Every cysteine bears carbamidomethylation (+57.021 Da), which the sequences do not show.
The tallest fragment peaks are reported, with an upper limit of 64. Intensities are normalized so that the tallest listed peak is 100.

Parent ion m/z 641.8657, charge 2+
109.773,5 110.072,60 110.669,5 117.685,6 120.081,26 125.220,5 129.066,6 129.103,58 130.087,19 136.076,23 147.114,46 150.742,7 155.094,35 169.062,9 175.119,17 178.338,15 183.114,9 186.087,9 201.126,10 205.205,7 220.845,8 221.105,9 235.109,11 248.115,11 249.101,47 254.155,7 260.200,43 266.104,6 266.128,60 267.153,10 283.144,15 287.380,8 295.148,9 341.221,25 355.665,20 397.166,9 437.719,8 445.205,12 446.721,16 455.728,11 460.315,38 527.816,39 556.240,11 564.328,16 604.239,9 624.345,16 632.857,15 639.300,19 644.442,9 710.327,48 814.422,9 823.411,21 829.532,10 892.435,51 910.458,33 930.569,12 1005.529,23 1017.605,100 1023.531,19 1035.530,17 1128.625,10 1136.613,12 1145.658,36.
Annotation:
- y1 +K, 147.114
- y2 +L, 260.200
- y4 +SI, 460.315
- y6 +AI, 644.442
- y8 +AN, 829.532
- y9 +T, 930.569
- y10 +S, 1017.605
- y11 +Q, 1145.658
- b2 +HQ, 266.128
- b6, 639.300
- b7 +A, 710.327
- b7++, 355.665
- b8 +I, 823.411
- b9 +S, 910.458
- b9++, 455.728
- b10 +I, 1023.531
- b11 +L, 1136.613
- y1-H2O, 129.103
- y1-NH3, 130.087
- y11-NH3, 1128.625
- y11-H2O++, 564.328
- b2-H2O, 248.115
- b2-NH3, 249.101
- b9-H2O, 892.435
- b9-H2O++, 446.721
- b10-H2O, 1005.529
- p-H2O++, 632.857
- int IS-H2O, 183.114
- int AN, 186.087
- int IS, 201.126
- Imm-H, 110.072
Match: HQSTANAISILK
Reliability: almost certain, 99%
Chemical formula: C55H95N17O18 | Error: +9.9 ppm | Bond coverage: 10 of 11 | Precursor neutral mass: 1281.717 Da | Order taken from the database: A5-N6

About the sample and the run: The proteins had been digested by trypsin. Acquisition details: instrument Orbitrap Fusion Lumos, fragmentation HCD.